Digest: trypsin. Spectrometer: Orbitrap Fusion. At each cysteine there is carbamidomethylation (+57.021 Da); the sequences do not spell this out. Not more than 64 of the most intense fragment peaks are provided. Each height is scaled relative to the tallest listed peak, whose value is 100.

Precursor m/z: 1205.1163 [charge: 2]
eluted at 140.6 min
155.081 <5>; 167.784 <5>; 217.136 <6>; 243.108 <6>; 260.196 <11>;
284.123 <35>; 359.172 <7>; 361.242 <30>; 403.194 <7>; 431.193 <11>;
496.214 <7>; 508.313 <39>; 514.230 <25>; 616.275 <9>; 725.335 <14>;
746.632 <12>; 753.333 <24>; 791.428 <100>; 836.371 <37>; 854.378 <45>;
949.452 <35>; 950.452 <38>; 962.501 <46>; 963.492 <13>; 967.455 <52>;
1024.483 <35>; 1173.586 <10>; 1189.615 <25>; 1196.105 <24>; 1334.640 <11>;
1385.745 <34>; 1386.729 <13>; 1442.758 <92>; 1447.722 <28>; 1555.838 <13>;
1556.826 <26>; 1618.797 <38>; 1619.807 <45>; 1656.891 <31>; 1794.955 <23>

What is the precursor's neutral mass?
M = (m/z − 1.00728) × 2 = 2408.218 Da.

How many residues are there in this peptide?
22 residues.

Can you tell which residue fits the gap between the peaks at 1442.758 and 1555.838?
The gap comes to 113.080. The residue that fits is leucine or isoleucine (L/I), residue mass 113.084.

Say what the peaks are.
y2+ +IK: 260.196
y3+ +T: 361.242
y4+ +F: 508.313
y7+ +PGE: 791.428
y9+ +GN: 962.501
y11+ +NI: 1189.615
y13+ +PV: 1385.745
y14+ +G: 1442.758
y15+ +I: 1555.838
y16+ +T: 1656.891
b3+ +LMN: 359.172
b5+ +QE: 616.275
b6+ +H: 753.333
b7+ +T: 854.378
b8+ +I: 967.455
b9+ +G: 1024.483
b12+ +PVN: 1334.640
b13+ +I: 1447.722
b15+ +GN: 1618.797
b7-H2O+: 836.371
b8-H2O+: 949.452
a2+: 217.136
a6+: 725.335
p-H2O++: 1196.105
internal GP: 155.081
internal NQ: 243.108
internal PGE: 284.123
internal PGEF: 431.193
internal QEHT: 496.214
b8-H2O+ 13C: 950.452
b15+ 13C: 1619.807

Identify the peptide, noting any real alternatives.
{"LMNQEHTIGPVNIGNPGEFTIK": "99%"}

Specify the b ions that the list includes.
b3, b5, b6, b7, b8, b9, b12, b13 and b15.

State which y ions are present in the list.
y2, y3, y4, y7, y9, y11, y13, y14, y15 and y16.

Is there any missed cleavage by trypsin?
No site was missed.

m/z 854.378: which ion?
The peak at m/z 854.378 belongs to b7+, i.e. the first 7 residues (LMNQEHT), charge 1+.